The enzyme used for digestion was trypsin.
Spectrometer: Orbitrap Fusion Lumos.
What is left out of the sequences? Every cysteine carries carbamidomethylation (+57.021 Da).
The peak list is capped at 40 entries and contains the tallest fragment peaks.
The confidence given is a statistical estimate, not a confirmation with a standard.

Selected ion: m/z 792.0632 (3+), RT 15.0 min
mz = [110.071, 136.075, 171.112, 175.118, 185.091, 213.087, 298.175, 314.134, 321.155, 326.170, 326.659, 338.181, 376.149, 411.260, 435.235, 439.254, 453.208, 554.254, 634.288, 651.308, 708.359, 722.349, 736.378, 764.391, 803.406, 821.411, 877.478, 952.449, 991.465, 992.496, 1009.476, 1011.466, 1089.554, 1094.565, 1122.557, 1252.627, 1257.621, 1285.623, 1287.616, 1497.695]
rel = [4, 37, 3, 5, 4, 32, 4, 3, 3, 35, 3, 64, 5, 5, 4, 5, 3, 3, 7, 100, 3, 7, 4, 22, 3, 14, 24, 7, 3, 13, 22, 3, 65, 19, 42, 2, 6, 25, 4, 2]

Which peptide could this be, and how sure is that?
1. LGTDPTHVMGLYPDLLPTDYR (firm)

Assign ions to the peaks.
110.071  immonium H
136.075  immonium Y
171.112  b2
175.118  y1
185.091  int(DP-CO)
213.087  int(DP)
314.134  int(TDP)
321.155  y2-NH3
326.170  int(PDL)
338.181  y2
376.149  int(YPD)
435.235  int(PTHV)
439.254  int(PDLL)
453.208  y3
554.254  y4
634.288  y5-NH3
651.308  y5
722.349  b7
764.391  y6
803.406  b8-H2O
821.411  b8
877.478  y7
952.449  b9
991.465  b10-H2O
992.496  y8
1009.476  b10
1089.554  y9
1094.565  a11
1122.557  b11
1252.627  y10
1257.621  a12
1285.623  b12
1497.695  b14